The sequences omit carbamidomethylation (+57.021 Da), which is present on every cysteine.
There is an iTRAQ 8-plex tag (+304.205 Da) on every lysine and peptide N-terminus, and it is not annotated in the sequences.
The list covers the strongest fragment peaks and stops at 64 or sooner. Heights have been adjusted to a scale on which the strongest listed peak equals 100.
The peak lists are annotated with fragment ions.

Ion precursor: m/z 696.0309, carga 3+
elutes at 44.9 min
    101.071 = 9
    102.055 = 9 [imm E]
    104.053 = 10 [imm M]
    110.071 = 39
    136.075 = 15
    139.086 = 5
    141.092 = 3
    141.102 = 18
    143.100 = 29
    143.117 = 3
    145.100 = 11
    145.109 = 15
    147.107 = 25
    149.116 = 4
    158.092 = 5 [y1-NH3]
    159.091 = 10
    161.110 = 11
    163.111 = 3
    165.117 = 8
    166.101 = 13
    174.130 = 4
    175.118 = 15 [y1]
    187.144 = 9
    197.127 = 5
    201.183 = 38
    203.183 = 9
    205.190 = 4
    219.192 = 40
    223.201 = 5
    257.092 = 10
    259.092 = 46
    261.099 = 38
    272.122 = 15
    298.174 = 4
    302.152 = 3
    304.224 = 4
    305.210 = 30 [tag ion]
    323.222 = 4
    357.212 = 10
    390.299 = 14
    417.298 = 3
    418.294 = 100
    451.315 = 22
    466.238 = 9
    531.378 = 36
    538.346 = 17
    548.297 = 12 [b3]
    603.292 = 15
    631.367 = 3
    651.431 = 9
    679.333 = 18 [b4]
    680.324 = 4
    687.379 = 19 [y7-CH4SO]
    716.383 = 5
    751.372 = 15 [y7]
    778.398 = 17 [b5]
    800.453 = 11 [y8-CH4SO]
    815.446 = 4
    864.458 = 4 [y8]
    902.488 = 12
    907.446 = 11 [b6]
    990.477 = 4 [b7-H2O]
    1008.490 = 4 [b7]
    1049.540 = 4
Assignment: GGEMVETLTIGGTTM[Oxidation]IR
Estimated confidence: 90%
Could also be: none
Mods: oxidation on M15
Calculated monoisotopic mass: 2085.0753 Da
Share of listed intensity explained: 20%
Protein match: Liver-type fatty acid-binding protein (L-FABP, A8WCI7)
Residues: 105-121
Order not fixed by the main ion series: G1-E3, L8-T9, G11-I16

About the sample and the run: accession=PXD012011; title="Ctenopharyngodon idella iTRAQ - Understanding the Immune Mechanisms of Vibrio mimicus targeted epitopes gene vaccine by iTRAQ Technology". The material is from Ctenopharyngodon idella. The peptides come from proteins digested with trypsin. The mass spectrometer used for acquisition was Q Exactive.